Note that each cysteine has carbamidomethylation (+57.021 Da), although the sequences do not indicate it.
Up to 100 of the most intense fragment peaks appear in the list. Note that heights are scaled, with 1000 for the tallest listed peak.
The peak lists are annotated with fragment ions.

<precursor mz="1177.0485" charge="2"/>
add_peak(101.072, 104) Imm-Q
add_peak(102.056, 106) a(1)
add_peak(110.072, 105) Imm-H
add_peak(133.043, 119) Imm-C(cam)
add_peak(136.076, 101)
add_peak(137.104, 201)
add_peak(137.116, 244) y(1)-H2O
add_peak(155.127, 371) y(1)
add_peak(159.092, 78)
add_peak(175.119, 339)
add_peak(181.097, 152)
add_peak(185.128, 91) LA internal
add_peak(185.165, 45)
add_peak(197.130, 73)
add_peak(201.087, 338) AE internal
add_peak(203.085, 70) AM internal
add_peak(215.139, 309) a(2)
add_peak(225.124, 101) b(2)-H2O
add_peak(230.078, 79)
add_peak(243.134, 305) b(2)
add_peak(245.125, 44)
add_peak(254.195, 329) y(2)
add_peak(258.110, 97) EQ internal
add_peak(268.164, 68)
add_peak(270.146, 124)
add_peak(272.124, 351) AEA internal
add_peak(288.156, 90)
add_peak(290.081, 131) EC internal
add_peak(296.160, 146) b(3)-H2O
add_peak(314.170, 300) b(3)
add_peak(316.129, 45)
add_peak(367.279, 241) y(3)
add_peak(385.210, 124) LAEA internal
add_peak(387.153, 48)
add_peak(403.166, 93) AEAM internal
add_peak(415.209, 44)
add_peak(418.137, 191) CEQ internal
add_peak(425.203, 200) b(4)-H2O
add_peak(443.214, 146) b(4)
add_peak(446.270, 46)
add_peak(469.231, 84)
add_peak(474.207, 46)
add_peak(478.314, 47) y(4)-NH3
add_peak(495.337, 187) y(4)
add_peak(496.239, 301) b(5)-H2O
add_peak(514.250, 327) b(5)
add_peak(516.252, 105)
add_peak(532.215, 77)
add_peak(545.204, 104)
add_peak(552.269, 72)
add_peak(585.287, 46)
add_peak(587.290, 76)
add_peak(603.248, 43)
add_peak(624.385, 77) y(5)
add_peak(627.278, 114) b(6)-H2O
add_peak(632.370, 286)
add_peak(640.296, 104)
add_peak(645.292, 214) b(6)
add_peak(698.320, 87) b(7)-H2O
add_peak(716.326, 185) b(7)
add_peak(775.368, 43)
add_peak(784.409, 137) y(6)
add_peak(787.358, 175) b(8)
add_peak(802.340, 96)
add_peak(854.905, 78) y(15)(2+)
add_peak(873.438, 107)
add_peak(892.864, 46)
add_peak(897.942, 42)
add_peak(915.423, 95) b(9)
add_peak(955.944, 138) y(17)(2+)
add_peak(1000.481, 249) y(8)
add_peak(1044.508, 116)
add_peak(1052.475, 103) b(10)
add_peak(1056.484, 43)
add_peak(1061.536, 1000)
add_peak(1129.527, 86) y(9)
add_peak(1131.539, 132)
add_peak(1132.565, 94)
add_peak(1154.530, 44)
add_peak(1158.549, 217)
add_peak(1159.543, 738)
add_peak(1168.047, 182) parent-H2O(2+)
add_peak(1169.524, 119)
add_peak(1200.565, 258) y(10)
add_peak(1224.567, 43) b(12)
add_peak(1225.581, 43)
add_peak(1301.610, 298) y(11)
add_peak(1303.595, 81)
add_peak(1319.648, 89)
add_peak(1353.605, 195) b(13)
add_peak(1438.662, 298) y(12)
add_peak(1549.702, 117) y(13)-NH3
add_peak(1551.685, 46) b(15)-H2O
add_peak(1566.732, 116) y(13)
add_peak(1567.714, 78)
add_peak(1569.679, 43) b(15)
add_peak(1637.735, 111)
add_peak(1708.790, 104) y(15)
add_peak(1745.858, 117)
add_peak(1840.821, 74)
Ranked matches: {"ELAEAMAAQHTAESECEQLVK[+8.0142]": "firm"}
Mods: a heavy SILAC label on K21
Calculated mass: 2352.0817 Da
Error: +0.3 ppm
From protein: Nuclear mitotic apparatus protein 1 (NUMA1, Q14980)
Protein positions: 788-808

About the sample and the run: Organism(s): Homo sapiens. Conditions of this sample: strain: HEK293T; material: nuclear extract pull-down; extract: mononucleosome pull-down, in-gel digest; bait: H2AK119ub1 mononucleosome and unmodified H2A mononucleosome mixed. Proteolytic enzyme: trypsin. Data were collected with HCD fragmentation on Q Exactive.